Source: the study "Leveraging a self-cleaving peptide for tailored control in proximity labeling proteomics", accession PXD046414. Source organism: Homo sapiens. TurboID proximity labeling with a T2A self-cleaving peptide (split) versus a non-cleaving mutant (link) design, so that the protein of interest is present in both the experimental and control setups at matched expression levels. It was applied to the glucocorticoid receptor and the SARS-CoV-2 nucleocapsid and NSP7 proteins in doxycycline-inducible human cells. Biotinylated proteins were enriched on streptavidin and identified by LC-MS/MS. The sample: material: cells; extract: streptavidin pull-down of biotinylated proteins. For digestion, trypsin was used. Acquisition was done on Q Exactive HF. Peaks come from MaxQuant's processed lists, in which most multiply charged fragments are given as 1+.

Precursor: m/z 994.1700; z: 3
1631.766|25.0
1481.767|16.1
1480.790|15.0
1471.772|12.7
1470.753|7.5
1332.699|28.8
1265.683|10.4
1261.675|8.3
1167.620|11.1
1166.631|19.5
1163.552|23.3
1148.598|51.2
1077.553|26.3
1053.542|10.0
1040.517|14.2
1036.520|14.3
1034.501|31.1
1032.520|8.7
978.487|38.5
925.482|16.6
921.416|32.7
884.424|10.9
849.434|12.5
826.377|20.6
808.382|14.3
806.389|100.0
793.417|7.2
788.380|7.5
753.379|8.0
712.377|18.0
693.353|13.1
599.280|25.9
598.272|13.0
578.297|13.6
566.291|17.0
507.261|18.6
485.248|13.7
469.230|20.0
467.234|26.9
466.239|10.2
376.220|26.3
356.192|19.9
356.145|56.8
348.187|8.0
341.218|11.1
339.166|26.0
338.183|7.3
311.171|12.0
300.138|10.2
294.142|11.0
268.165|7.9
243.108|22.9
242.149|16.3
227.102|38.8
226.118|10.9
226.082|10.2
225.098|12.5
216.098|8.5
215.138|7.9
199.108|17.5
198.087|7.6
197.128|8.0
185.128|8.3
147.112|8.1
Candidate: QNLQVGNFPTMNGVSQVLQNVLNHSNK (prob. 99%)
Modified residues: none
Chemical formula: C127H206N40O41S
Monoisotopic mass: 2979.4985 Da
Backbone bonds with an ion: 13 of 26
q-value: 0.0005
Protein's organism: Homo sapiens
Observed mass: 2979.488 Da
Peak assignments: y1 = 147.112, b2-H2O = 225.098, b2-NH3 = 226.082, b2 = 243.108, b3-H2O = 338.183, b3-NH3 = 339.166, internal LQV = 341.218, y3 = 348.187, b3 = 356.192, b4-H2O = 466.239, y4-H2O = 467.234, y4 = 485.248, b5-NH3 = 566.291, y5 = 599.280, y6 = 712.377, y7-H2O = 793.417, b8-NH3 = 884.424, y8 = 925.482, y9-NH3 = 1036.520, y19^2 = 1040.517, y9 = 1053.542, y10-H2O = 1148.598, y10 = 1166.631, y11 = 1265.683, y13 = 1480.790